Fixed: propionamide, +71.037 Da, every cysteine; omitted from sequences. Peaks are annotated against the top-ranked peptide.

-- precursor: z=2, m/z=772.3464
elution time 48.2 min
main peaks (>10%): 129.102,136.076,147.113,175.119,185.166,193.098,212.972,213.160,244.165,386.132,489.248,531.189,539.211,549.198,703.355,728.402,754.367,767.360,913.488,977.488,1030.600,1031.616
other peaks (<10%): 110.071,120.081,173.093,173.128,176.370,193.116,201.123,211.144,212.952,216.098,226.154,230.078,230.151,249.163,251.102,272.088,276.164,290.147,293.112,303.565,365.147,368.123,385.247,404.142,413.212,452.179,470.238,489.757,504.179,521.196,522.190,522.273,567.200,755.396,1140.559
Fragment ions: y1 at 175.12 | y2 at 276.16 | y4 at 522.27 | y6 at 767.36 | y8 at 977.49 | y8++ at 489.25 | y9 at 1140.56 | b5 at 404.14 | b6 at 567.20 | y6-CH4SO at 703.36 | y8-CH4SO at 913.49 | b3-H2O at 272.09 | b5-H2O at 386.13 | b6-H2O at 549.20 | a6 at 539.21 | int(DGG) at 230.08 | immonium Y at 136.08
Best match: SSDGGYPLNMM(ox)VTR
Reliability: 0.80
Competing matches: SSDGGYPLNM(ox)MVTR, 0.10
Localization is not certain.
Organism: Bos taurus; Neutral mass: 1542.678 Da

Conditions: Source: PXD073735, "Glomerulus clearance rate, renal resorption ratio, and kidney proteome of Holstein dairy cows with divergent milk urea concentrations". Sample species: Bos taurus. The protease used was trypsin. The peptides were measured on Q Exactive HF.